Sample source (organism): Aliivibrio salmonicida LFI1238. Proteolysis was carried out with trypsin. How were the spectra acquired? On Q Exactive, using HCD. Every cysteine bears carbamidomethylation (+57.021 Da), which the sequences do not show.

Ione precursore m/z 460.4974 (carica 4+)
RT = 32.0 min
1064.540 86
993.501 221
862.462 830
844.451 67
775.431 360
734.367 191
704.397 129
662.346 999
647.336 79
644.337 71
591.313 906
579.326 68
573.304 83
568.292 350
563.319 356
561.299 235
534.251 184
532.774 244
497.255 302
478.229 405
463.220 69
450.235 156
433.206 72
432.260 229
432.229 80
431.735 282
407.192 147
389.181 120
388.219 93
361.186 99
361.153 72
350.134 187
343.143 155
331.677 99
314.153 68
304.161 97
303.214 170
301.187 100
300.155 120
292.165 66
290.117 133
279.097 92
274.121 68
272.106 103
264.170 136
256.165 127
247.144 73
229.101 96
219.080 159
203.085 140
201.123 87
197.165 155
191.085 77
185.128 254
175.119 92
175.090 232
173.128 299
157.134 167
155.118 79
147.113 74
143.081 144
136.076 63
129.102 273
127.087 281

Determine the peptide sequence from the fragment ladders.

The precursor, m/z 460.4974 with charge state 4+, has neutral mass 1837.960 Da.

From a start of water plus a proton (19.018), the y ions read from the C-terminal end:
y1 147.113: +128.095 = K
y2 303.214: +156.101 = R
y3 432.260: +129.046 = E
y4 561.299: +129.039 = E
y5 662.346: +101.047 = T
y7 862.462: +200.116 = a gap that fits L/I + S, or T + V (order open)
y8 993.501: +131.039 = M
Last y -> MH+ (whole peptide): 845.47 = a stretch that the mass alone does not identify

The b series goes from the N-terminus, and its starting value is a proton (1.007):
b2 292.165: +291.158 = a gap that fits K + Y (order open)
b3 407.192: +115.027 = D
b4 478.229: +71.037 = A
b5 591.313: +113.084 = L/I
b6 704.397: +113.084 = L/I
b7 775.431: +71.034 = A
b? 1064.540: +289.109 = a stretch that the mass alone does not identify

b 775.431 plus y 993.501 differs from the neutral mass plus two protons by 71.04 = A
b 1064.540 plus y 862.462 differs from the neutral mass plus two protons by 87.03 = S
b 1064.540 plus y 662.346 differs from the neutral mass plus two protons by 113.09 = L/I

Putting the steps together: [gap 291.158]DALLAAMSLTEERK. This is not a full sequence. Read L as L or I.

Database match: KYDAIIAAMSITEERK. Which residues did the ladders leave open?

291.158 = KY (calculated 291.158)
The peptide's calculated mass is 1837.961 Da.

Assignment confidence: near certain, 99%
Ions assigned:
y5: 662.346
b5: 591.313
y7: 862.462
b4: 478.229
b7: 775.431
a5: 563.319
y10++: 568.292
y8++: 497.255
internal SI-CO: 173.128
y7++: 431.735
y1-H2O: 129.102
internal AI: 185.128
b10++: 532.774
y4: 561.299
internal AM-CO: 175.090
y3: 432.260
y8: 993.501
internal YDA: 350.134
y2: 303.214
internal AI-CO: 157.134
internal MS: 219.080
a4: 450.235
b3: 407.192
internal AA: 143.081
internal AM: 203.085
a2: 264.170
internal AMS: 290.117
b6: 704.397
internal IAA: 256.165
b3-H2O: 389.181
internal DAI: 300.155
internal AMS-H2O: 272.106
y5++: 331.677
b7++: 388.219
internal YD: 279.097
internal SI: 201.123
b10: 1064.540
b5-H2O: 573.304
internal MS-CO: 191.085
y1: 147.113
internal AAMS: 361.153
y5-H2O: 644.337
internal YDAI: 463.220
internal AAM: 274.121
y7-H2O: 844.451
b2: 292.165
imm Y: 136.076